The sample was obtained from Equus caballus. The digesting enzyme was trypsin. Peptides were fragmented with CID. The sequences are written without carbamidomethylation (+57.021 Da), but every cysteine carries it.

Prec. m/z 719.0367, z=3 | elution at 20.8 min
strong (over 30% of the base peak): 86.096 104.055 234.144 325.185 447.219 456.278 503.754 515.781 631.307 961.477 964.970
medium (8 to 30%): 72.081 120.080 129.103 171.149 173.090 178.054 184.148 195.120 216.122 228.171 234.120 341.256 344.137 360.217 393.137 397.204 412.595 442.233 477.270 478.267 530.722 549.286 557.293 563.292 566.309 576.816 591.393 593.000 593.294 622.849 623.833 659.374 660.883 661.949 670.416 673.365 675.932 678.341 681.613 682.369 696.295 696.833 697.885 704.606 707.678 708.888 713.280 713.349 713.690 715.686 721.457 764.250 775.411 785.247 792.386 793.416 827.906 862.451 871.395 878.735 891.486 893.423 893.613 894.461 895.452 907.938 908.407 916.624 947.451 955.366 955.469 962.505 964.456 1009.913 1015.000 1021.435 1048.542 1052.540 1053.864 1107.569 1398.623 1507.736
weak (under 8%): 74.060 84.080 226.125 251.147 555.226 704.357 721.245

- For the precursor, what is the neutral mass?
  Result 2154.088 Da; calc: (m/z − 1.00728) × 3.

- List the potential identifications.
  KVICFVDVSTLTAEDKDSK, 99%

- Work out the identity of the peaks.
  V immonium	72.081
y1^2+	74.060
K-NH3 immonium	84.080
L/I immonium	86.096
F immonium	120.080
y1-H2O	129.103
b2	228.171
y2	234.144
b4^2+	251.147
b3	341.256
y8^2+	447.219
y4	477.270
y9^2+	503.754
b9-H2O^2+	515.781
b11-H2O^2+	622.849
b12-H2O^2+	673.365
b12^2+	682.369
b13-H2O^2+	708.888
parent-NH3^3+	713.349
parent-NH3^3+ M+1	713.690
y7	792.386
y15^2+	827.906
b7	862.451
y8	893.423
b16-NH3^2+	895.452
y16^2+	907.938
y17-H2O^2+	955.469
b17^2+	961.477
y17^2+	964.456
b9	1048.542
y10	1107.569
y14	1507.736